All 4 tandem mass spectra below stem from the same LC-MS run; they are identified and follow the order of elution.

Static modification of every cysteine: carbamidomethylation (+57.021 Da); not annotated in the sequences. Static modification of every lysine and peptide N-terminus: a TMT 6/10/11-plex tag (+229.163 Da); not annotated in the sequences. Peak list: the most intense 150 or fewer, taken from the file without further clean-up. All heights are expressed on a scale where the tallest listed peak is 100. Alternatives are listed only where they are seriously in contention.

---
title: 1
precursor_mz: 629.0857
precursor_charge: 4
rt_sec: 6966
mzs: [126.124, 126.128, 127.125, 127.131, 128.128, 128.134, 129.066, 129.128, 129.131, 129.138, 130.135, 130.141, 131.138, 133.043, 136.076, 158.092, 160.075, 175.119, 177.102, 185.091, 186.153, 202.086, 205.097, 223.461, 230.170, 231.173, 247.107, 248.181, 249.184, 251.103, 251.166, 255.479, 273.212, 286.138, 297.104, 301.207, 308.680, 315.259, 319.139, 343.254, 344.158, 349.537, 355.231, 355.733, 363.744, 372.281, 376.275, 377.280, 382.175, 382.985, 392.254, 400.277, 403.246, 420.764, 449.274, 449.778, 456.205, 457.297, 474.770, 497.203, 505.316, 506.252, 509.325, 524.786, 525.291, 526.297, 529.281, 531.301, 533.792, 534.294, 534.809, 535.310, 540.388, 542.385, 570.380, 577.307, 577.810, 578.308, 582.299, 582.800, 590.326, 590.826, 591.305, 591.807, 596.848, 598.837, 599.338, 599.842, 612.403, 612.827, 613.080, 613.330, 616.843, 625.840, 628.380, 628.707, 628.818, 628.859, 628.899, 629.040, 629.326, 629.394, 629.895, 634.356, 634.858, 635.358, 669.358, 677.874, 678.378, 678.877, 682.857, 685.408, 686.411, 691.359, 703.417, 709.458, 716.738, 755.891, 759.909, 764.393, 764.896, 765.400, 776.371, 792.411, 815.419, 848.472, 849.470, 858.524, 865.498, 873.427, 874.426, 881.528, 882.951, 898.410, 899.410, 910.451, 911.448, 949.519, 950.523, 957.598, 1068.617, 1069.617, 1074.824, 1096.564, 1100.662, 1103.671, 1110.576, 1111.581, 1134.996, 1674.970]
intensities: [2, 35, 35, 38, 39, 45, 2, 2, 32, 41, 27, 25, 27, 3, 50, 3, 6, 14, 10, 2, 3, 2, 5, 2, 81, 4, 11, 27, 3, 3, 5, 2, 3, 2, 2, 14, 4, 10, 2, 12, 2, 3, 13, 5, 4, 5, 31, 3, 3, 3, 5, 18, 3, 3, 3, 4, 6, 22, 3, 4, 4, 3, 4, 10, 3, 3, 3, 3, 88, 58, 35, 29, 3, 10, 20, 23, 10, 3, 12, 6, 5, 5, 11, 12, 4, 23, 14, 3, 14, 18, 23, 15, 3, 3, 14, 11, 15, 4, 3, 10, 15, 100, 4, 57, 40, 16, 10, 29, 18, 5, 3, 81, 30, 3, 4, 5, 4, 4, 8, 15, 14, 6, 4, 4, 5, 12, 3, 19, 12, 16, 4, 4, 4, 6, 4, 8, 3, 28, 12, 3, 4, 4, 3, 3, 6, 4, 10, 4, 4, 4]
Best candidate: LGGLDYM(+15.99)YSAQGNGGGPPRK picked at isotope +1
Probability correct: 0.90
Peaks accounted for:
376.275 → y1 +K
363.744 → y4++ +PPR
392.254 → y5++ +G
420.764 → y6++ +G
449.274 → y7++ +G
1068.617 → y9 +GN
534.809 → y9++
598.837 → y10++ +Q
634.356 → y11++ +A
677.874 → y12++ +S
343.254 → b1 +L
400.277 → b2 +G
457.297 → b3 +G
570.380 → b4 +L
685.408 → b5 +D
848.472 → b6 +Y
612.403 → y3-NH3
709.458 → y4-NH3
355.231 → y4-NH3++
590.326 → y10-NH3++
625.840 → y11-NH3++
669.358 → y12-NH3++
315.259 → a1
372.281 → a2
542.385 → a4
612.827 → prec-CH4SO++++
251.103 → int(YS)
286.138 → int(GLD)
344.158 → int(SAQG)
136.076 → Imm-Y
230.170 → intact tag
126.124 → reporter ion
126.128 → reporter ion
127.125 → reporter ion
127.131 → reporter ion
128.128 → reporter ion
128.134 → reporter ion
129.128 → reporter ion
129.131 → reporter ion
129.138 → reporter ion
130.135 → reporter ion
130.141 → reporter ion
131.138 → reporter ion
231.173 → intact tag M+1
355.733 → y4-NH3++ M+1
377.280 → y1 M+1
449.778 → y7++ M+1
535.310 → y9++ M+1
590.826 → y10-NH3++ M+1
599.338 → y10++ M+1
599.842 → y10++ M+2
613.080 → prec-CH4SO++++ M+1
613.330 → prec-CH4SO++++ M+2
634.858 → y11++ M+1
635.358 → y11++ M+2
678.378 → y12++ M+1
678.877 → y12++ M+2
686.411 → b5 M+1
849.470 → b6 M+1
1069.617 → y9 M+1

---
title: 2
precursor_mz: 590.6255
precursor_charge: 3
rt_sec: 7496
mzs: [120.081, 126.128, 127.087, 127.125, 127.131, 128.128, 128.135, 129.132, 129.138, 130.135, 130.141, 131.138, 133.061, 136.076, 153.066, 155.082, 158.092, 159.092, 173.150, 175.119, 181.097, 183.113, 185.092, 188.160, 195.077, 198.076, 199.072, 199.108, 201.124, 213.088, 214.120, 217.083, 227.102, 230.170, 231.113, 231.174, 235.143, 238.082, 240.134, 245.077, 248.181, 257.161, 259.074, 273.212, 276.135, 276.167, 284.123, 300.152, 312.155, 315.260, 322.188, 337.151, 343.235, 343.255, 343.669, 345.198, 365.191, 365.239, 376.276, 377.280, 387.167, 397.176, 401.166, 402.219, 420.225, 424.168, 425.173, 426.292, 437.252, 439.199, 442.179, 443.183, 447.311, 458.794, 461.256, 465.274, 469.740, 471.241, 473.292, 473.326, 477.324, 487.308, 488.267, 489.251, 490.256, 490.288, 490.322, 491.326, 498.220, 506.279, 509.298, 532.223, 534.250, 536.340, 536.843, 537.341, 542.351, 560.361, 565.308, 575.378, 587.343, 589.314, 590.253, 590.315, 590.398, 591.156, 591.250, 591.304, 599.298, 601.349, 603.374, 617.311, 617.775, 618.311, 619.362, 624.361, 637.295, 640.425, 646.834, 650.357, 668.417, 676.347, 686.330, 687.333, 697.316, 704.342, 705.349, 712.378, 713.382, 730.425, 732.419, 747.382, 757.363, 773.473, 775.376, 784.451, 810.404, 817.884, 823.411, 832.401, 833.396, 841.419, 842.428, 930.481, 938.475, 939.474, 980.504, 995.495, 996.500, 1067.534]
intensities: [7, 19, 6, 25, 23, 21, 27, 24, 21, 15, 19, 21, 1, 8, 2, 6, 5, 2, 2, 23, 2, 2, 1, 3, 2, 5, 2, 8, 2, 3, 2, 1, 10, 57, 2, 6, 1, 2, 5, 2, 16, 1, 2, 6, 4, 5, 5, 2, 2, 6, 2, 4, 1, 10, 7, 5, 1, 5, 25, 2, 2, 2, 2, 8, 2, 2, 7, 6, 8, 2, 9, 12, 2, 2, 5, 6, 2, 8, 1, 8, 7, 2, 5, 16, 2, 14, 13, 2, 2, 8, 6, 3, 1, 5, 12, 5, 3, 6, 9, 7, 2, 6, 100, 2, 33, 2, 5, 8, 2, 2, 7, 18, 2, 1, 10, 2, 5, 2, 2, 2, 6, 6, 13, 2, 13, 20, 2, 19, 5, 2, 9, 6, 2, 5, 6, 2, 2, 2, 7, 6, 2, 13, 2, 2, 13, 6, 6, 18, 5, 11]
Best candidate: DGSQSAGPEFQYVR
Probability correct: 0.99
Peaks accounted for:
175.119 → y1 +R
437.252 → y3 +YV
565.308 → y4 +Q
712.378 → y5 +F
841.419 → y6 +E
938.475 → y7 +P
469.740 → y7++
995.495 → y8 +G
345.198 → b1 +D
402.219 → b2 +G
489.251 → b3 +S
617.311 → b4 +Q
704.342 → b5 +S
775.376 → b6 +A
832.401 → b7 +G
158.092 → y1-NH3
257.161 → y2-NH3
420.225 → y3-NH3
823.411 → y6-H2O
471.241 → b3-H2O
599.298 → b4-H2O
686.330 → b5-H2O
757.363 → b6-H2O
461.256 → a3
589.314 → a4
676.347 → a5
747.382 → a6
284.123 → int(GPE)
439.199 → int(FQY)
120.081 → Imm-F
136.076 → Imm-Y
230.170 → intact tag
126.128 → reporter ion
127.125 → reporter ion
127.131 → reporter ion
128.128 → reporter ion
128.135 → reporter ion
129.132 → reporter ion
129.138 → reporter ion
130.135 → reporter ion
130.141 → reporter ion
131.138 → reporter ion
231.174 → intact tag M+1
490.256 → b3 M+1
590.315 → a4 M+1
618.311 → b4 M+1
687.333 → b5-H2O M+1
705.349 → b5 M+1
713.382 → y5 M+1
842.428 → y6 M+1
939.474 → y7 M+1
996.500 → y8 M+1

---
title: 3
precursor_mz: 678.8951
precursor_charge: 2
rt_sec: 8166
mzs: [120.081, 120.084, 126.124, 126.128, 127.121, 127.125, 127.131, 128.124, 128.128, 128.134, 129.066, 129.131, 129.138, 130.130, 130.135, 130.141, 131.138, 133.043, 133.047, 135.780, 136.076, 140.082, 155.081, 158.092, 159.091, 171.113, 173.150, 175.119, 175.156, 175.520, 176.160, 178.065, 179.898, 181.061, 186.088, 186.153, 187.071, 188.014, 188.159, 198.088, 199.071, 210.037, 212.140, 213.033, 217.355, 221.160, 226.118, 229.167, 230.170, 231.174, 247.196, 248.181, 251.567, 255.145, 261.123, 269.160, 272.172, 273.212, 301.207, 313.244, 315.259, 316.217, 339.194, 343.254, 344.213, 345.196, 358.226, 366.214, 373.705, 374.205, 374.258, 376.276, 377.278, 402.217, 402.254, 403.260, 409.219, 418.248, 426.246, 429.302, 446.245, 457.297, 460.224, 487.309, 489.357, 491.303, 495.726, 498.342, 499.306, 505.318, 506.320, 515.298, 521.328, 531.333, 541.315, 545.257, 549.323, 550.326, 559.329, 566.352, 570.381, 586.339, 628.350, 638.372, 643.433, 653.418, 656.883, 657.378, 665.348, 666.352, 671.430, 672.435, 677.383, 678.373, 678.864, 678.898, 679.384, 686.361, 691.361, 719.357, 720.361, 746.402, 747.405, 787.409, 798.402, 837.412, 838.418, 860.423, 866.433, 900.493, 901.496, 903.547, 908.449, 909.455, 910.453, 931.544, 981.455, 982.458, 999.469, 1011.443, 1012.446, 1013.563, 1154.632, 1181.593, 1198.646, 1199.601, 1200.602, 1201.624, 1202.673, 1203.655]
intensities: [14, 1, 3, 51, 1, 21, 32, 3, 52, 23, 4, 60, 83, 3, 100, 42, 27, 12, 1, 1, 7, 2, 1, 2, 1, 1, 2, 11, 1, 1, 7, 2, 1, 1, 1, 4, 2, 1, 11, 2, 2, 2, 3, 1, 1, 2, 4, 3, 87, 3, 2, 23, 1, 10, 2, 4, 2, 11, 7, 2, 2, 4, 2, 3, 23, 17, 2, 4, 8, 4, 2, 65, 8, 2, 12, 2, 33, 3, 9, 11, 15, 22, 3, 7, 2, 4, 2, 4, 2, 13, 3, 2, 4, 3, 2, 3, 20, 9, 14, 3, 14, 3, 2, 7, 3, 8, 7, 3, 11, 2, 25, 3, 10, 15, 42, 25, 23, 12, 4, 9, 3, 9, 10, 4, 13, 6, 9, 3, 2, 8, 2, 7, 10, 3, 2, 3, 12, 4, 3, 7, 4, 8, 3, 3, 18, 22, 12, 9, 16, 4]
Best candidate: NILTPYPGPR
Probability correct: 0.99
Peaks accounted for:
175.119 → y1 +R
272.172 → y2 +P
426.246 → y4 +PG
686.361 → y6 +PY
787.409 → y7 +T
900.493 → y8 +L
344.213 → b1 +N
457.297 → b2 +I
570.381 → b3 +L
671.430 → b4 +T
931.544 → b6 +PY
158.092 → y1-NH3
255.145 → y2-NH3
409.219 → y4-NH3
653.418 → b4-H2O
316.217 → a1
429.302 → a2
643.433 → a4
903.547 → a6
678.898 → prec++
136.076 → Imm-Y
230.170 → intact tag
126.124 → reporter ion
126.128 → reporter ion
127.121 → reporter ion
127.125 → reporter ion
127.131 → reporter ion
128.124 → reporter ion
128.128 → reporter ion
128.134 → reporter ion
129.131 → reporter ion
129.138 → reporter ion
130.130 → reporter ion
130.135 → reporter ion
130.141 → reporter ion
131.138 → reporter ion
231.174 → intact tag M+1
672.435 → b4 M+1
901.496 → y8 M+1

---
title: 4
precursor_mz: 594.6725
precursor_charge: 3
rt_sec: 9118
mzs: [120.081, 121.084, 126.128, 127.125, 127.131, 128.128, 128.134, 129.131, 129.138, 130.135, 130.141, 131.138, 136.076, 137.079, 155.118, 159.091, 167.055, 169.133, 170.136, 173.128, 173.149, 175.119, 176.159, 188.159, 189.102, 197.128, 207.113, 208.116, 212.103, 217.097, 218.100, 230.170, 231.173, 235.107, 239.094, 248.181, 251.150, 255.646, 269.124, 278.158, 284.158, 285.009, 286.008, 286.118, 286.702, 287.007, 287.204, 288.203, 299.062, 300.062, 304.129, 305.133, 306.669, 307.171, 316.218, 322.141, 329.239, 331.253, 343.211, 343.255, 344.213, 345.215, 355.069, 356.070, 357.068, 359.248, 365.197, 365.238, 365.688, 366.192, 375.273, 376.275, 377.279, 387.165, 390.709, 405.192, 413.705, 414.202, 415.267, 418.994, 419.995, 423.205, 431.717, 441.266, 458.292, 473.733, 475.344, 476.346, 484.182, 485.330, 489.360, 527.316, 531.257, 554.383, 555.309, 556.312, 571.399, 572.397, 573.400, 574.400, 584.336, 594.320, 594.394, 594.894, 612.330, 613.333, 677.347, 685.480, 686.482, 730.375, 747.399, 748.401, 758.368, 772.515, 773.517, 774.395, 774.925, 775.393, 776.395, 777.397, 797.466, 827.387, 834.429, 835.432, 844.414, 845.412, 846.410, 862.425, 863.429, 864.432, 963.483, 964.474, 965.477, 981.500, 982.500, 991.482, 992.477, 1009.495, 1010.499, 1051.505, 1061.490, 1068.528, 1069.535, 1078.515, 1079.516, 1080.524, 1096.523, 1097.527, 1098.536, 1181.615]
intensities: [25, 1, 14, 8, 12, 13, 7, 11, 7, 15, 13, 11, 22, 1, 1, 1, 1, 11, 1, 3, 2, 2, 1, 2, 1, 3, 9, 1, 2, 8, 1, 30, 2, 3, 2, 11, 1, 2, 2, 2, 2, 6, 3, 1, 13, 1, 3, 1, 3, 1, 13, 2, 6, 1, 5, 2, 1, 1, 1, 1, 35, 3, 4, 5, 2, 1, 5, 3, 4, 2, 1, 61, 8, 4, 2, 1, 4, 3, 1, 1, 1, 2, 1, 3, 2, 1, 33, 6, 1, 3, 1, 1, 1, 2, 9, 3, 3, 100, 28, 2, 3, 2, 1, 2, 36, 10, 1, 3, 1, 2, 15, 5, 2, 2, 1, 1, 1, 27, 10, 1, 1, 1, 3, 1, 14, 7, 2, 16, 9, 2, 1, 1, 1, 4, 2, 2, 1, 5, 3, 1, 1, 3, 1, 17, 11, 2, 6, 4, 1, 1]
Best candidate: NPNGYSFSIPVK picked at isotope +1
Probability correct: 0.99
Peaks accounted for:
376.275 → y1 +K
475.344 → y2 +V
572.397 → y3 +P
286.702 → y3++
685.480 → y4 +I
772.515 → y5 +S
344.213 → b1 +N
441.266 → b2 +P
555.309 → b3 +N
612.330 → b4 +G
775.393 → b5 +Y
862.425 → b6 +S
1009.495 → b7 +F
1096.523 → b8 +S
359.248 → y1-NH3
554.383 → y3-H2O
758.368 → b5-NH3
844.414 → b6-H2O
991.482 → b7-H2O
1078.515 → b8-H2O
316.218 → a1
527.316 → a3
584.336 → a4
747.399 → a5
834.429 → a6
981.500 → a7
1068.528 → a8
169.133 → int(PV-CO)
197.128 → int(PV)
207.113 → int(SF-CO)
212.103 → int(PN)
217.097 → int(SF-H2O)
235.107 → int(SF)
269.124 → int(PNG)
304.129 → int(SFS-H2O)
322.141 → int(SFS)
120.081 → Imm-F
136.076 → Imm-Y
230.170 → intact tag
126.128 → reporter ion
127.125 → reporter ion
127.131 → reporter ion
128.128 → reporter ion
128.134 → reporter ion
129.131 → reporter ion
129.138 → reporter ion
130.135 → reporter ion
130.141 → reporter ion
131.138 → reporter ion
121.084 → Imm-F M+1
137.079 → Imm-Y M+1
170.136 → int(PV-CO) M+1
208.116 → int(SF-CO) M+1
218.100 → int(SF-H2O) M+1
231.173 → intact tag M+1
287.204 → y3++ M+1
305.133 → int(SFS-H2O) M+1
345.215 → b1 M+1
377.279 → y1 M+1
476.346 → y2 M+1
556.312 → b3 M+1
573.400 → y3 M+1
574.400 → y3 M+2
613.333 → b4 M+1
686.482 → y4 M+1
748.401 → a5 M+1
773.517 → y5 M+1
776.395 → b5 M+1
777.397 → b5 M+2
835.432 → a6 M+1
845.412 → b6-H2O M+1
846.410 → b6-H2O M+2
863.429 → b6 M+1
864.432 → b6 M+2
982.500 → a7 M+1
992.477 → b7-H2O M+1
1010.499 → b7 M+1
1069.535 → a8 M+1
1079.516 → b8-H2O M+1
1080.524 → b8-H2O M+2
1097.527 → b8 M+1
1098.536 → b8 M+2

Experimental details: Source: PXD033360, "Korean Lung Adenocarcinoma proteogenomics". organism=Homo sapiens. The proteins had been digested by trypsin. The mass spectrometer used was Q Exactive, with HCD as the fragmentation method.